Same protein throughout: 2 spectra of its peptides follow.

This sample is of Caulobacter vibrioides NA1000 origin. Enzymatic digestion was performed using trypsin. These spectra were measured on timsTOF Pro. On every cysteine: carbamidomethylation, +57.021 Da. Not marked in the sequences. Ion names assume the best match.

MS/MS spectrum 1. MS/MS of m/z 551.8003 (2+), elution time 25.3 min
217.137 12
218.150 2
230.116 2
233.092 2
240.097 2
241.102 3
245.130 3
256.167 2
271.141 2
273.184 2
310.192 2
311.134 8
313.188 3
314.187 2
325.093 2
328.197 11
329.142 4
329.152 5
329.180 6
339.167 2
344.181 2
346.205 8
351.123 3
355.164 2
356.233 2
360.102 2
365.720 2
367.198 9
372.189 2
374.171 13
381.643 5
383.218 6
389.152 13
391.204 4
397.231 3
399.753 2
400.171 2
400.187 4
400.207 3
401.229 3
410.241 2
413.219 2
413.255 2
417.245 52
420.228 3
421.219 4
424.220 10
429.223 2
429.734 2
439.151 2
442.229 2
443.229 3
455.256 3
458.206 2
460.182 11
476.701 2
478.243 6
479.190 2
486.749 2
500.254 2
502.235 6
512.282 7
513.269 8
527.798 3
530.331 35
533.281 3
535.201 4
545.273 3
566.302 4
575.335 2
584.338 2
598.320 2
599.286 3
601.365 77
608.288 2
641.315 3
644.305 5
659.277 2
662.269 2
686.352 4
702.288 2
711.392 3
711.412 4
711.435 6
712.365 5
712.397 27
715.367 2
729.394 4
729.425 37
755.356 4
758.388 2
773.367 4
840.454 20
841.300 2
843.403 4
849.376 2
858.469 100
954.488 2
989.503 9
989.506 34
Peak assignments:
- 218.150: y2 +AK
- 346.205: y3 +Q
- 417.245: y4 +A
- 530.331: y5 +L
- 601.365: y6 +A
- 729.425: y7 +Q
- 858.469: y8 +E
- 429.734: y8²⁺
- 989.506: y9 +M
- 245.130: b2 +IM
- 374.171: b3 +E
- 502.235: b4 +Q
- 686.352: b6 +AL
- 328.197: y3-H2O
- 329.180: y3-NH3
- 584.338: y6-NH3
- 712.397: y7-NH3
- 840.454: y8-H2O
- 421.219: y8-NH3²⁺
- 486.749: y9-NH3²⁺
- 217.137: a2
- 256.167: int(ALA)
- 271.141: int(AQA)
- 311.134: int(EQA-H2O)
- 313.188: int(QAL)
- 329.142: int(EQA)
- 442.229: int(EQAL)
- 460.182: int(MEQA)
Call: IMEQALAQAK 99%

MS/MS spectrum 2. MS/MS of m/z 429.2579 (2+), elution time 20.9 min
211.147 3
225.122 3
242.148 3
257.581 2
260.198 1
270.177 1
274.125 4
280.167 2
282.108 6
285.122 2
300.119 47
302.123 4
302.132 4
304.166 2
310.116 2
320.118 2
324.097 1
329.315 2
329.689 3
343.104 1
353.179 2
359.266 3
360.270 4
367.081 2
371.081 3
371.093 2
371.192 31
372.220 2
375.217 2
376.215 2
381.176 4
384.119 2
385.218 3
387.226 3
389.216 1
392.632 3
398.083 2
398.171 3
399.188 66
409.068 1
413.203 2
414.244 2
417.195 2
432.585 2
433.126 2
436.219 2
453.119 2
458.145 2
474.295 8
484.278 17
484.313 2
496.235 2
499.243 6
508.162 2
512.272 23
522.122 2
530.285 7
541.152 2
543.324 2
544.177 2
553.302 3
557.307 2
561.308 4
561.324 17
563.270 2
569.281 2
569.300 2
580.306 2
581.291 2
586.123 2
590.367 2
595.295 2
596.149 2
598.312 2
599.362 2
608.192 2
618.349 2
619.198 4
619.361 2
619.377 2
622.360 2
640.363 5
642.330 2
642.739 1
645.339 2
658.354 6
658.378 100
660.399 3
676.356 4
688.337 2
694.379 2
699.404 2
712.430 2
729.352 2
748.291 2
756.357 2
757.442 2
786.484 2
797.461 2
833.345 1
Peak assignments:
- 260.198: y2 +LK
- 359.266: y3 +V
- 474.295: y4 +D
- 561.324: y5 +S
- 658.378: y6 +P
- 329.689: y6²⁺
- 786.484: y7 +K
- 499.243: b5
- 598.312: b6 +V
- 543.324: y5-H2O
- 640.363: y6-H2O
- 280.167: b3-NH3
- 580.306: b6-H2O
- 581.291: b6-NH3
- 694.379: b7-NH3
- 282.108: int(PSD-H2O)
- 300.119: int(PSD)
- 302.132: int(SDV)
- 399.188: int(PSDV)
- 512.272: int(PSDVL)
Call: AKPSDVLK 99%

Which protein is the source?
Polyribonucleotide nucleotidyltransferase (pnp, B8GWZ0).

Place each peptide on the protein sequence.
IMEQALAQAK (520-529), AKPSDVLK (662-669).

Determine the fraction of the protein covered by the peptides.
Of 712 residues, they cover 18 (3%).